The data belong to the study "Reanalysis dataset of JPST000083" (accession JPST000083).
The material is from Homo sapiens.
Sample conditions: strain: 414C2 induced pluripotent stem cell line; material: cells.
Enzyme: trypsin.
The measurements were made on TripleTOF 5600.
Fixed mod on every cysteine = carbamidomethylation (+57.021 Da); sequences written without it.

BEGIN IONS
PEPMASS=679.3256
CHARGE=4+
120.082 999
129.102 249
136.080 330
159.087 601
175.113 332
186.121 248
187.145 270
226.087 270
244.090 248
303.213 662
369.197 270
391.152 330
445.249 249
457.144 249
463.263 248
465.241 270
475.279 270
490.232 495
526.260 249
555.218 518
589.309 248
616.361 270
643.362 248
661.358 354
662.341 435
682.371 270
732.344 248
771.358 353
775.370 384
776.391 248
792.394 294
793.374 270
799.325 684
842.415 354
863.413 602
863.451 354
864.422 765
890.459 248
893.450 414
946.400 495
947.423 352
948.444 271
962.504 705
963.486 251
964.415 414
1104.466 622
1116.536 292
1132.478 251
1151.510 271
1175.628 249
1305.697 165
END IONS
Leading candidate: EGDDRPFFWLFENVVAMGVSDKR
Estimated confidence: fairly confident, 90%
Alternative assignments: none in contention
PTMs: none; Elemental formula: C123H180N32O36S; Calculated monoisotopic mass: 2713.2959 Da; Mass error: -8.3 ppm; Bond coverage: 7 of 22; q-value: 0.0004; Protein match: DNA (cytosine-5)-methyltransferase 3A (DNMT3A, Q9Y6K1); Residues: 745-767; Protein's organism: Homo sapiens; Measured neutral mass: 2713.273 Da; Stretches of unproven order: E1-F8, W9-E12, N13-V14, G18-D21, K22-R23
Fragment ions: y2 at 303.213, y6 at 661.358, y7 at 792.394, y8 at 863.451, y9 at 962.504, y11 at 1175.628, b8 at 964.415, y6-H2O at 643.362, y7-NH3 at 775.370, b5-H2O at 555.218, b7-H2O at 799.325, b8-H2O at 946.400, b9-H2O at 1132.478, imm F at 120.082